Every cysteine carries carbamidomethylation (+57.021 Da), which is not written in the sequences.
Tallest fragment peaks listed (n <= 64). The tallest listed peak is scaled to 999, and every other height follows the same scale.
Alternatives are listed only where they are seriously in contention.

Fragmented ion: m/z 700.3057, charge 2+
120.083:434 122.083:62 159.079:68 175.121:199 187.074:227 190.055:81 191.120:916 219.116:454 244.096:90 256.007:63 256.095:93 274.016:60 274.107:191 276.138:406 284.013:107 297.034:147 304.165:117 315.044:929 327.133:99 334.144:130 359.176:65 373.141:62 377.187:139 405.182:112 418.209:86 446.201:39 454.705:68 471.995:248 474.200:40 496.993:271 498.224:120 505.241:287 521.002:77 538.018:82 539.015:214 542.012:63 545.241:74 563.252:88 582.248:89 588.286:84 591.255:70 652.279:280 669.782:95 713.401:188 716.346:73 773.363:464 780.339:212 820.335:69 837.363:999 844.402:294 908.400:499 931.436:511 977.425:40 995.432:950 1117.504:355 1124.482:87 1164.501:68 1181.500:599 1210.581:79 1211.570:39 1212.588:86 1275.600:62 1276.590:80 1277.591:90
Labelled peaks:
175.121	y1 +R
304.165	y2 +E
418.209	y3 +N
505.241	y4 +S
652.279	y5 +M(+15.99)
780.339	y6 +Q
837.363	y7 +G
908.400	y8 +A
454.705	y8²⁺
995.432	y9 +S
498.224	y9²⁺
1124.482	y10 +E
1181.500	y11 +G
591.255	y11²⁺
219.116	b2 +AF
276.138	b3 +G
405.182	b4 +E
563.252	b6 +SA
716.346	y6-CH4SO
773.363	y7-CH4SO
820.335	y7-NH3
844.402	y8-CH4SO
931.436	y9-CH4SO
977.425	y9-H2O
1117.504	y11-CH4SO
582.248	y11-H2O²⁺
474.200	b5-H2O
545.241	b6-H2O
191.120	a2
377.187	a4
159.079	internal SA
187.074	internal GE
244.096	internal NE
256.095	internal GES-H2O
274.107	internal GES
334.144	internal FGE
120.083	Imm-F
Leading candidate: AFGESAGQM(+15.99)SNER (prob. 0.99)
Chemical formula: C55H86N18O23S; Monoisotopic mass: 1398.5834 Da; Precursor mass error: +9.6 ppm; Explained intensity: 74%; Bonds covered: 11 of 12; Protein match: Protein FAM177A1 (FAM177A1, Q8N128); Position in protein: 25-37; Measured neutral mass: 1398.597 Da; Residues the ladder does not order: A1-F2

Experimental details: The analysed material came from Homo sapiens. Peptide fragmentation: HCD.